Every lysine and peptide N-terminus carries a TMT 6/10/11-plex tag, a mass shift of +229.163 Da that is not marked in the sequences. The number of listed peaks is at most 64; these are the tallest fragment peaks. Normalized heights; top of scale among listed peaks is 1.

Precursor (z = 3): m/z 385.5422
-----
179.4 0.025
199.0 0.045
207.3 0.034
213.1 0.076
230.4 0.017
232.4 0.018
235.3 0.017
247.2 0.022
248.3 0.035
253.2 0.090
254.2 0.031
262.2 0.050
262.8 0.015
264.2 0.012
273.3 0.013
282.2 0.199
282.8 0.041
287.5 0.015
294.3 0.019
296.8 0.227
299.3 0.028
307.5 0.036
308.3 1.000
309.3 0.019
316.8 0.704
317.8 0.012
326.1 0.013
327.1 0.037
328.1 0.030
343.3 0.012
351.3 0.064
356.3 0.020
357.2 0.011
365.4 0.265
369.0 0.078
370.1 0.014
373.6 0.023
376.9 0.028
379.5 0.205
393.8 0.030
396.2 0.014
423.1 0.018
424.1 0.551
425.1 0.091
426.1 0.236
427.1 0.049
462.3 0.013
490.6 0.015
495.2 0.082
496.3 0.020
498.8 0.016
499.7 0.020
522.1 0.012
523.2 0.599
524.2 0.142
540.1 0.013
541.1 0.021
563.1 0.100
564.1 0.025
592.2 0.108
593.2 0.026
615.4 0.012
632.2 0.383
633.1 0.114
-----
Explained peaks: 369.0 is y3 +HGR | 426.1 is y4 +G | 563.1 is y5 +H | 282.2 is y5(2+) | 632.2 is y6 +S[-18.0106] | 316.8 is y6(2+) | 424.1 is b2 +GH | 523.2 is b3 +V | 592.2 is b4 +S[-18.0106] | 296.8 is b4(2+) | 495.2 is a3 | 379.5 is prec-18(3+) | 370.1 is y3 13C | 425.1 is b2 13C | 427.1 is y4 13C | 524.2 is b3 13C | 564.1 is y5 13C | 593.2 is b4 13C | 633.1 is y6 13C
Possible peptides:
* GHVS[-18.0106]HGHGR [0.90]
Modified residues: dehydration on S4
Formula: C46[13C]4H76N19[15N]O12
Calculated monoisotopic mass: 1153.6056 Da
Precursor error: -0.7 ppm
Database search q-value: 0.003
Taxon: Homo sapiens
Neutral mass: 1153.605 Da

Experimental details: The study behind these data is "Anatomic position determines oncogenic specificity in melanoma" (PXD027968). organism=Homo sapiens. Experimental condition: strain: WM3918; material: melanoma cells; genotype: CRKL overexpression; extract: anti-V5 immunoprecipitation; multiplexed groups: V5-tagged CRKL bait (6 replicates) and untagged CRKL control (5 replicates). Proteolysis: trypsin. Instrument = Orbitrap Fusion Lumos; fragmentation = CID. Fragments were measured at unit resolution, so match them within 0.5 m/z.